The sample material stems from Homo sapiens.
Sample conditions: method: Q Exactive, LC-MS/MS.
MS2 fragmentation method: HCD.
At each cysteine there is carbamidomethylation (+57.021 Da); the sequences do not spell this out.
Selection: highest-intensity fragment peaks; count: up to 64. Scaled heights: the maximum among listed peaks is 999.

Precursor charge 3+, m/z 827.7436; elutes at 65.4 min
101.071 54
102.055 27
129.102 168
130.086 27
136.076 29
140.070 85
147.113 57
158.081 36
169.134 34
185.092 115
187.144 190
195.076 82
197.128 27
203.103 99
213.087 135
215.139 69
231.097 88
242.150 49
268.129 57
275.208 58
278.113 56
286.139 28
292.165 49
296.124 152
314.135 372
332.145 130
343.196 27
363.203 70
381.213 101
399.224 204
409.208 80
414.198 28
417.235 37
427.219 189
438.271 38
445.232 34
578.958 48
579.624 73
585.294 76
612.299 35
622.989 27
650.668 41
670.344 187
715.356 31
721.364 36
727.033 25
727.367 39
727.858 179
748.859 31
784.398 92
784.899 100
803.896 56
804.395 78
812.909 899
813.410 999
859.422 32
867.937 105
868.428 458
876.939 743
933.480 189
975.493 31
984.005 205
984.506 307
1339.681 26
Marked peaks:
imm(Q)	101.07
imm(E)	102.06
y(1)-H2O	129.10
y(1)-NH3	130.09
imm(Y)	136.08
y(1)	147.11
int TT-H2O	185.09
int TI-CO	187.14
int TI-H2O	197.13
int TT	203.10
int ET-H2O	213.09
int TI	215.14
int ET	231.10
int IQ	242.15
b(2)-NH3	268.13
y(2)	275.21
int GLD	286.14
int YK	292.17
int ETT-H2O	314.14
int ETT	332.15
int TIQ	343.20
int LDGL	399.22
b(3)	414.20
y(3)	438.27
int ETTI	445.23
y(9) 2+	585.29
y(11) 2+	670.34
y(12) 2+	727.86
y(13) 2+	784.40
y(13) 2+ M+1	784.90
y(14)-NH3 2+	804.40
y(14) 2+	812.91
y(14) 2+ M+1	813.41
y(15)-H2O 2+	867.94
y(15)-NH3 2+	868.43
y(15) 2+	876.94
y(16) 2+	933.48
y(17)-NH3 2+	975.49
y(17) 2+	984.01
y(17) 2+ M+1	984.51
y(11)	1339.68
First choice: [Acetyl]-NKETTIQGLDGLSERCAQYKK [0.90]
Molecular formula: C104H173N31O37S
From protein: Fructose-bisphosphate aldolase B (ALDOB, P05062)
Location: 120-140